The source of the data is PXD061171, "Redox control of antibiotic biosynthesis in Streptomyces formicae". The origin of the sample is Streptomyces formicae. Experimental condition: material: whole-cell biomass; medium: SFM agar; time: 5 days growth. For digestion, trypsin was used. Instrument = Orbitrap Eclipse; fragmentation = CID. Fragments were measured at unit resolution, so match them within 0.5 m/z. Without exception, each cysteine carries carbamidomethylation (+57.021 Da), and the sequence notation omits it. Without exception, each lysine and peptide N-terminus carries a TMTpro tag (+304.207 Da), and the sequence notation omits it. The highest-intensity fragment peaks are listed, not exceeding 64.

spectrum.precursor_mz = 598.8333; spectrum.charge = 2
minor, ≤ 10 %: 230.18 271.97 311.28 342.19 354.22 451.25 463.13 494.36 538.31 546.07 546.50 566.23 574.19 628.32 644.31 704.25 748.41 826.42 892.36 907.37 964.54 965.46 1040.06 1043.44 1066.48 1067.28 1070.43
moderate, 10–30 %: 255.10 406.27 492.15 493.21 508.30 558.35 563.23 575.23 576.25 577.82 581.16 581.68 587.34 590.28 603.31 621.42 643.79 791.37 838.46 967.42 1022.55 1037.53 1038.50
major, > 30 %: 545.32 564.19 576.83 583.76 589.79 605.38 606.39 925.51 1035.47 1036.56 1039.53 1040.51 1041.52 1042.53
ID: TSTPFSPR (confidence 99%)
Chemical formula: C47[13C]7H86N12[15N]2O16 | Calculated monoisotopic mass: 1195.6522 Da | Precursor mass error: -0.1 ppm | Share of listed intensity explained: 23% | Cleavages seen: 6 of 7 | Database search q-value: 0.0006 | Source protein: Pyridoxine 5'-phosphate oxidase (KY5_6820, A0A291QJU4) | Taxon: Streptomyces formicae | Precursor neutral mass: 1195.652 Da | Residues the ladder does not order: P4-F5
Annotation:
255.10	y2-NH3
271.97	y2
342.19	y3-NH3
406.27	b1
493.21	b2
494.36	b2 isotope
566.23	a3
576.25	b3-H2O
589.79	precursor-H2O(2+)
603.31	y5
704.25	y6
791.37	y7
838.46	b5
907.37	b6-H2O
925.51	b6
1022.55	b7